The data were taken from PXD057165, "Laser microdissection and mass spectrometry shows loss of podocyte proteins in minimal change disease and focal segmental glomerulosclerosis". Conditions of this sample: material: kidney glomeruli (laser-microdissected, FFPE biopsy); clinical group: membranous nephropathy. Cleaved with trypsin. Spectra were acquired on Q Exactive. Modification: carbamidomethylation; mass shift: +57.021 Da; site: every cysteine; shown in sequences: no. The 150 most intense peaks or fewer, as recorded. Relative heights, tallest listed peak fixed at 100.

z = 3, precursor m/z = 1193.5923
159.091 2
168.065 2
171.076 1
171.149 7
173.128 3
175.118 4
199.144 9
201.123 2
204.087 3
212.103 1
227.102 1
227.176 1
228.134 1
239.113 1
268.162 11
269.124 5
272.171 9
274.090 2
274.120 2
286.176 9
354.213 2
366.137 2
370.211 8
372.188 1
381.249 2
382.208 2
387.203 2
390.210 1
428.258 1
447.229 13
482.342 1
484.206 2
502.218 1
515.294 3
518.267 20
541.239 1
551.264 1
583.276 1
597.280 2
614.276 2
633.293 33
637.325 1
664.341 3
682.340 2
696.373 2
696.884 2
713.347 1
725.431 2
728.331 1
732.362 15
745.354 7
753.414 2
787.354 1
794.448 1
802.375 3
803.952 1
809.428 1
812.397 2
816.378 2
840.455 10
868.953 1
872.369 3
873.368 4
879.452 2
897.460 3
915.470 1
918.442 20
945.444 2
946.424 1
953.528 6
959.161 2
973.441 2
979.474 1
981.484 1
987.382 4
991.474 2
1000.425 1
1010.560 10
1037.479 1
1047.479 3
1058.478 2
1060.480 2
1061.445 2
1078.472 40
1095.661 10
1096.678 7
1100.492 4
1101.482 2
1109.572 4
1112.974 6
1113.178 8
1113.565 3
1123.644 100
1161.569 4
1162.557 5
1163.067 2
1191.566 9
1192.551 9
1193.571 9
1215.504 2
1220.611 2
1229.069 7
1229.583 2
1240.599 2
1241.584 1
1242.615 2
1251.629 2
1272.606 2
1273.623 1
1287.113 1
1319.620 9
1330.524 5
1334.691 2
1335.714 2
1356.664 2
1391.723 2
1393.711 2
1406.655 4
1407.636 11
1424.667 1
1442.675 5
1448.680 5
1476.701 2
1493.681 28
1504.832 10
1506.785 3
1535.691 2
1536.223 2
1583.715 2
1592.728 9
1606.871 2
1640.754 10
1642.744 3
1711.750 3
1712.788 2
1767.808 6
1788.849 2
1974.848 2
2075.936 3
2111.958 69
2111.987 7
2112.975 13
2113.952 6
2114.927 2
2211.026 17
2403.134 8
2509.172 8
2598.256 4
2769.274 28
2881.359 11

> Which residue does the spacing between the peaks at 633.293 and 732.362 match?
Peak-to-peak difference 99.069; matches valine (V), residue mass 99.068.

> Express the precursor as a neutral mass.
3577.755 Da, which is the difference m/z − 1.00728 multiplied by 3.

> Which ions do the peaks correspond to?
y1	175.118
y3	390.210
y4	447.229
y5	518.267
y6	633.293
y7	732.362
y8	918.442
y9	1078.472
y10	1191.566
y11	1319.620
y12	1406.655
y13	1493.681
y14	1640.754
b4	482.342
b6	725.431
b7	840.455
b9	1010.560
b10	1123.644
b14	1504.832
y9-17	1061.445
b6-18^2	354.213
b15-18^2	794.448
int(PN)	212.103
int(IL)	227.176
int(VQ)	228.134
int(PNG)	269.124
int(LC)	274.120
int(LGLP)	381.249
int(GLPN)	382.208
Imm-W	159.091

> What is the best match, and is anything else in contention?
RILVQDDLGLPNGLTFDAFSSQLCWVDAGTNR [secure]